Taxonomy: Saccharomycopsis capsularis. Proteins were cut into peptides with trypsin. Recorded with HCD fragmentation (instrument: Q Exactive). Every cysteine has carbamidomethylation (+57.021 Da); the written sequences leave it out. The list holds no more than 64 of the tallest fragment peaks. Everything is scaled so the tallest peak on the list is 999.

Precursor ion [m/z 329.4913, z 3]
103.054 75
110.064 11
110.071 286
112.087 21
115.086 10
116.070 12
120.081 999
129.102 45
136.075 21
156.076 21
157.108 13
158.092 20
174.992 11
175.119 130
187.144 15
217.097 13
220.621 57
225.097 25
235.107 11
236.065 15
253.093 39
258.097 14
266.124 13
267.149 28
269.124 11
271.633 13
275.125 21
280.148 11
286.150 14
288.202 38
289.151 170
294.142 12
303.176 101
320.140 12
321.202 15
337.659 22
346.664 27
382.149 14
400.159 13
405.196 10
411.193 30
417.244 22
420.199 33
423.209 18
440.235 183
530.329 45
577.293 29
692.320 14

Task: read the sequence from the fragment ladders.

For the precursor at m/z 329.4913 in charge state 3+, the neutral mass is 985.452 Da.

From the C-terminus, the y series, with water plus one proton (19.018) as its origin:
y1 175.119: +156.101 = R
y2 303.176: +128.057 = Q
y3 440.235: +137.059 = H
y4 577.293: +137.058 = H
y5 692.320: +115.027 = D
Gap from the last y ion to MH+: 294.14 = tentatively F + F

What the steps support is [294.14]DHHQR; they leave the rest open.

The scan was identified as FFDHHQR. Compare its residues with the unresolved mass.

FF accounts for the 294.14 gap (calc. 294.137).
Total: 985.452 Da calculated, 985.452 Da from the precursor.

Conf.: 0.99
What each peak is: [(110.071, "imm. H"), (112.087, "imm. R-NH3"), (120.081, "imm. F"), (157.108, "y1-H2O+"), (158.092, "y1-NH3+"), (175.119, "y1+"), (220.621, "y3++"), (225.097, "int(DH-CO)"), (253.093, "int(DH)"), (266.124, "int(HQ)"), (267.149, "a2+"), (275.125, "int(HH)"), (286.150, "y2-NH3+"), (289.151, "y4++"), (303.176, "y2+"), (337.659, "y5-H2O++"), (346.664, "y5++"), (400.159, "int(FDH)"), (411.193, "y6-H2O++"), (420.199, "y6++"), (423.209, "y3-NH3+"), (440.235, "y3+"), (577.293, "y4+"), (692.320, "y5+")]